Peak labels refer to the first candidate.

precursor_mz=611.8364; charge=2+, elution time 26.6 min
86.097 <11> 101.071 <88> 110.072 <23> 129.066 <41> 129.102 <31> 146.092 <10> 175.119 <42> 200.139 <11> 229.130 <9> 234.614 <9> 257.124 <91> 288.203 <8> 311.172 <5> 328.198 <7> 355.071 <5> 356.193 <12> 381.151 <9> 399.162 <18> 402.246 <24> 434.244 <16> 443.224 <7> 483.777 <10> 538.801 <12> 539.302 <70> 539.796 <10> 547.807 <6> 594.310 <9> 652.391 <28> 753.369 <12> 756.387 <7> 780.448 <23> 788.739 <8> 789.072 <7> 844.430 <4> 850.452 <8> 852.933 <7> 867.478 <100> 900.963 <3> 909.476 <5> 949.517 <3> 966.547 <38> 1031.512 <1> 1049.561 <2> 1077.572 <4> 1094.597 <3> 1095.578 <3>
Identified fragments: 175.119 y(1) +R, 288.203 y(2) +I, 402.246 y(3) +N, 539.302 y(4) +H, 652.391 y(5) +I, 780.448 y(6) +Q, 867.478 y(7) +S, 434.244 y(7) 2+, 966.547 y(8) +V, 483.777 y(8) 2+, 1094.597 y(9) +Q, 547.807 y(9) 2+, 129.066 b(2) +GA, 257.124 b(3) +Q, 356.193 b(4) +V, 443.224 b(5) +S, 850.452 y(7)-NH3, 949.517 y(8)-NH3, 1077.572 y(9)-NH3, 538.801 y(9)-H2O 2+, 101.071 a(2), 229.130 a(3), 328.198 a(4), 86.097 immonium L/I, 110.072 immonium H
Proposed peptide: GAQVSQIHNIR (prob. 99%)
Calculated monoisotopic mass: 1221.6578 Da
Mass error: +0.4 ppm
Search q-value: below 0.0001
Protein: GATA zinc finger domain containing 2A (Gatad2a, A0A1I7Q4G8)

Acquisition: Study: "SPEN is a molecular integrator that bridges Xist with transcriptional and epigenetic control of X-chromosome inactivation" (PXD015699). Sample species: Mus musculus. The sample: material: nuclear extract; extract: GFP-trap immunoprecipitate. Digestion: trypsin. Recorded with HCD fragmentation (instrument: Q Exactive HF-X).